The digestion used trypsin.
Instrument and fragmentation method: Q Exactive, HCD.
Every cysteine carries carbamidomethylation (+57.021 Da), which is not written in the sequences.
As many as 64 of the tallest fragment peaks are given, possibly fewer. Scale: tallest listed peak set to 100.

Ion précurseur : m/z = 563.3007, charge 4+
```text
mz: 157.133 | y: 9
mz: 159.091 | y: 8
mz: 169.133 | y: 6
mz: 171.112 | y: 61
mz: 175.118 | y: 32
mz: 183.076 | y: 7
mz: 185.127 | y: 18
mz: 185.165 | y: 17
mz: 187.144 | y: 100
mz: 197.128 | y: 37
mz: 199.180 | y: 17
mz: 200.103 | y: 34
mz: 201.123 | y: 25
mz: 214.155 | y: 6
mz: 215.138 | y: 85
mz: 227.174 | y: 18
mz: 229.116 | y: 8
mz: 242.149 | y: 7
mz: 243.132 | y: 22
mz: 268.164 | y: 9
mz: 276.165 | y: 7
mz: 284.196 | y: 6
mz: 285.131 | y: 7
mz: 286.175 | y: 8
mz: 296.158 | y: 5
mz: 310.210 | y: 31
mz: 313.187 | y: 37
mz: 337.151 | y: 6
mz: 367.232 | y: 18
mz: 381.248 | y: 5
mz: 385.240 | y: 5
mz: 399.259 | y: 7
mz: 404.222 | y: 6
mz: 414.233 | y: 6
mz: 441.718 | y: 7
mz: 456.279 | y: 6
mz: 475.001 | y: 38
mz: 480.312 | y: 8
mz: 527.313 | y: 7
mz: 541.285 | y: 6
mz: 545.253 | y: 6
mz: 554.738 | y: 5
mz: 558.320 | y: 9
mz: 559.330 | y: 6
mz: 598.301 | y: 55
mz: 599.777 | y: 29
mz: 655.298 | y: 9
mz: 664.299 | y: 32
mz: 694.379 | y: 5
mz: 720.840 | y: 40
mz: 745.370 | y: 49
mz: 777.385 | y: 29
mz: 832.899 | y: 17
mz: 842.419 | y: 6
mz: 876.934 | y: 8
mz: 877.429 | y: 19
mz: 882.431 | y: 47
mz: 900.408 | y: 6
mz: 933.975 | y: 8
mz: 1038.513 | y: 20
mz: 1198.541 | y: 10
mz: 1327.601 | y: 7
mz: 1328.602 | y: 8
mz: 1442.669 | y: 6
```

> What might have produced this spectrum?
AVITLAQLLECGVHFGHQTR
Confidence: secure, 99%
Other contenders: none found

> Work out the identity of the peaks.
175.118 -> y1; 276.165 -> y2; 404.222 -> y3; 541.285 -> y4; 598.301 -> y5; 200.103 -> y5(3+); 745.370 -> y6; 882.431 -> y7; 441.718 -> y7(2+); 1038.513 -> y9; 1198.541 -> y10; 599.777 -> y10(2+); 1327.601 -> y11; 664.299 -> y11(2+); 720.840 -> y12(2+); 777.385 -> y13(2+); 876.934 -> y15(2+); 171.112 -> b2; 284.196 -> b3; 385.240 -> b4; 655.298 -> y11-H2O(2+); 832.899 -> y14-NH3(2+); 367.232 -> b4-H2O; 480.312 -> b5-H2O; 157.133 -> int. LA-CO; 185.127 -> int. LA; 187.144 -> int. IT-CO; 197.128 -> int. IT-H2O; 199.180 -> int. LL-CO; 214.155 -> int. QL-CO; 215.138 -> int. IT; 227.174 -> int. LL; 242.149 -> int. QL; 243.132 -> int. LE; 268.164 -> int. TLA-H2O; 285.131 -> int. HF; 286.175 -> int. TLA; 313.187 -> int. LAQ; 399.259 -> int. ITLA; 414.233 -> int. TLAQ; 1328.602 -> y11 13C

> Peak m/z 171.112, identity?
What appears at m/z 171.112 is b2, namely the first 2 residues (AV), charge 1+.

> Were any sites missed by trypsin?
No missed sites.

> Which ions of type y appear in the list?
y1, y2, y3, y4, y5, y6, y7, y9, y10, y11, y12, y13 and y15.

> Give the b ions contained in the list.
b2, b3 and b4.